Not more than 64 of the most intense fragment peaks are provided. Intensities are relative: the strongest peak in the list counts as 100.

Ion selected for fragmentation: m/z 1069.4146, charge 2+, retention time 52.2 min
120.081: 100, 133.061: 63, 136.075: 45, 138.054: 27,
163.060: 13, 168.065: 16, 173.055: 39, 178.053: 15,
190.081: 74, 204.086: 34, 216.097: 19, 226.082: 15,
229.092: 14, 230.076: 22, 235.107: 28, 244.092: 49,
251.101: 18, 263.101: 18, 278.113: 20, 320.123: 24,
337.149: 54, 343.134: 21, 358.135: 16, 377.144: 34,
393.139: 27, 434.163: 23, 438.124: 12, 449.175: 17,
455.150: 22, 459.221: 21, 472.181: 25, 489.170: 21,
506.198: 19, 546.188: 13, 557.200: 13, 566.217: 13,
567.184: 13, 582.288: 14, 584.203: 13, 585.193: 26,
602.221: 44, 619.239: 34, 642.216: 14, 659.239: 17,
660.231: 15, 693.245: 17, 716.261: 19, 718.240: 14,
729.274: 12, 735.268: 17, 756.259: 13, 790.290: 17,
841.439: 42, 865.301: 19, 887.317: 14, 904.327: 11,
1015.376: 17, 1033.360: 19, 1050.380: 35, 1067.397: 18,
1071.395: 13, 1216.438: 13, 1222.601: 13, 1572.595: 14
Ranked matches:
1. NEGGNFGGGNYGGGGNYNDFGN 0.90
Modifications: none
Theoretical neutral mass: 2136.8158 Da
Precursor error: -0.5 ppm
Intensity explained: 65%
Precursor neutral mass: 2136.815 Da
Explained peaks: 133.061: y1, 190.081: y2, 337.149: y3, 566.217: y5, 729.274: y6, 1071.395: y11, 244.092: b2, 358.135: b4, 472.181: b5, 619.239: b6, 1067.397: b11, 1572.595: b17, 173.055: y2-NH3, 320.123: y3-NH3, 434.163: y4-H2O, 1216.438: y12-H2O, 226.082: b2-H2O, 455.150: b5-NH3, 602.221: b6-NH3, 659.239: b7-NH3, 716.261: b8-NH3, 887.317: b10-NH3, 1050.380: b11-NH3, 216.097: a2, 229.092: internal GGN, 230.076: internal ND, 235.107: internal DF-CO, 263.101: internal DF, 278.113: internal NY, 377.144: internal NDF, 393.139: internal YND, 449.175: internal GNYN, 120.081: imm. F, 136.075: imm. Y

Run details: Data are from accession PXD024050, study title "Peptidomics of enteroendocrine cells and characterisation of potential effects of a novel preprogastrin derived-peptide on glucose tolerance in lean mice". Sample species: Mus musculus. No protease digestion was performed before the peptides were measured. The measurements were made on Q Exactive.